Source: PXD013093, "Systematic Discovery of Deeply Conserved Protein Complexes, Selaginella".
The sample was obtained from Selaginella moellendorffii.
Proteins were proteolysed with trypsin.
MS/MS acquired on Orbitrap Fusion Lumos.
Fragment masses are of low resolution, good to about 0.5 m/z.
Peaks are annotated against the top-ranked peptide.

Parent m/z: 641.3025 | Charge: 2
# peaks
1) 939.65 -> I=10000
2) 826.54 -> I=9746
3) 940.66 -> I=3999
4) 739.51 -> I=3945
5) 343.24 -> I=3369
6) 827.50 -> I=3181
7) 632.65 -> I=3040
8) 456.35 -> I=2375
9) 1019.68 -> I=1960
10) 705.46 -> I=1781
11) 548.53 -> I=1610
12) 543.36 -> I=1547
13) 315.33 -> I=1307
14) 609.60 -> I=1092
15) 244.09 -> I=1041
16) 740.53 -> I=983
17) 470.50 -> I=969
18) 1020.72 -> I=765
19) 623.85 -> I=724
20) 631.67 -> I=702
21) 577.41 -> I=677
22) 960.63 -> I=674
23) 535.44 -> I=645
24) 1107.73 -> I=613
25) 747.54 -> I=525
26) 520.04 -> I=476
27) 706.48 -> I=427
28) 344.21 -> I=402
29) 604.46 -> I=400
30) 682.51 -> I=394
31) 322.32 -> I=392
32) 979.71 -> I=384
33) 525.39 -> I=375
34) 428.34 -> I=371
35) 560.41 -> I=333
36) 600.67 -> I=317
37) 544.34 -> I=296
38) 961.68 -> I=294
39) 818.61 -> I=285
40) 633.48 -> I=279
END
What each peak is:
y2: 322.32
y4: 535.44
y5: 682.51
y6: 739.51
y7: 826.54
y8: 939.65
y8(2+): 470.50
y9(2+): 520.04
y10(2+): 548.53
b3: 244.09
b4: 343.24
b5: 456.35
b6: 543.36
b8: 747.54
b10: 960.63
b11: 1107.73
b6-H2O: 525.39
a4: 315.33
a5: 428.34
precursor-H2O(2+): 632.65
b6+i: 544.34
y6+i: 740.53
y7+i: 827.50
y8+i: 940.66
b10+i: 961.68
Proposed sequence: DAGVISGM[Oxidation]NVM[Oxidation]R, secure, 99%
PTMs: oxidation on M8 and oxidation on M11 | Monoisotopic mass: 1280.5853 Da | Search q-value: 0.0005 | From protein: Uncharacterized protein (SELMODRAFT_187834, D8RBE2) | Position in protein: 162-173 | Organism: Selaginella moellendorffii | Precursor neutral mass: 1280.590 Da